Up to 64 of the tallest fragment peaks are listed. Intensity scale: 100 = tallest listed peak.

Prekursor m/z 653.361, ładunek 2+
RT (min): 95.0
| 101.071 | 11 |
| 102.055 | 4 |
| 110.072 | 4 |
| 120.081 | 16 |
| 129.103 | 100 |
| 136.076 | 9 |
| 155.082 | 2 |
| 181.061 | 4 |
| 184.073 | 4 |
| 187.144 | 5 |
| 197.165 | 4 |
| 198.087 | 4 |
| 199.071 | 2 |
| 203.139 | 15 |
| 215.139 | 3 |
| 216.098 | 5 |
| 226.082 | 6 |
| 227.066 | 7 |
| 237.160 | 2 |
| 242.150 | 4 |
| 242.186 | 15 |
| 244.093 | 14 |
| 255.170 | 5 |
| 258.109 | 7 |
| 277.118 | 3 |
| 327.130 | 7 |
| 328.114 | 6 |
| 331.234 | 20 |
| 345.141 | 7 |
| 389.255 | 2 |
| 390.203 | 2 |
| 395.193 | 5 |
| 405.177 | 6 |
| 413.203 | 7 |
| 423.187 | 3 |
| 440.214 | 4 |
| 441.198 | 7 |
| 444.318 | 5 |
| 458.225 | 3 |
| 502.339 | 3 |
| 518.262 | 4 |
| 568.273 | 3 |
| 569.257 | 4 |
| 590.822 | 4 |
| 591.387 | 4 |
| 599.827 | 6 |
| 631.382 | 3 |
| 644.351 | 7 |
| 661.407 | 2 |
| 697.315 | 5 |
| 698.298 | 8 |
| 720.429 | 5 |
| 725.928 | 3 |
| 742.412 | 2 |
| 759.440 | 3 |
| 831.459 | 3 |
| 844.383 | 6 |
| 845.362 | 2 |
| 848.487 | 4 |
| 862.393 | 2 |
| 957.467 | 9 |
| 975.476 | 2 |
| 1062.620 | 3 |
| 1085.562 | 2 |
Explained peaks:
101.071	a1
102.055	imm. E
120.081	imm. F
187.144	int(TL-28)
203.139	y2
215.139	int(TL)
216.098	a2
226.082	b2-18
227.066	b2-17
242.150	int(LQ)
242.186	int(LK)
244.093	b2
258.109	int(QE)
277.118	int(EF)
327.130	b3-18
328.114	b3-17
331.234	y3
345.141	b3
389.255	int(FLK)
390.203	int(EFL)
405.177	int(QEF)
440.214	b4-18
441.198	b4-17
444.318	y4
458.225	b4
502.339	int(FLKL)
518.262	int(LQEF)
568.273	b5-18
569.257	b5-17
591.387	y5
599.827	b10-18^2+
644.351	prec-18^2+
697.315	b6-18
698.298	b6-17
720.429	y6
831.459	y7-17
844.383	b7-18
845.362	b7-17
848.487	y7
862.393	b7
957.467	b8-18
975.476	b8
1062.620	y9
1085.562	b9-18
Rank 1: QDTLQEFLKLA (confidence 0.99)
Mods: none
Explained intensity: 61%
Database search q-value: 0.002
Protein's organism: Mus musculus
Measured neutral mass: 1304.707 Da
Residues whose order the peaks leave open: Q1-D2, L10-A11

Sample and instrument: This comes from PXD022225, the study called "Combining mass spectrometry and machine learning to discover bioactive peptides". Sampled organism(s): Mus musculus. Experimental condition: material: brain; strain: C57BL/KS; genotype: Lepr db/+; health: lean control; time: age 15 weeks. Prep note: protease digestion skipped. Which fragmentation method? HCD.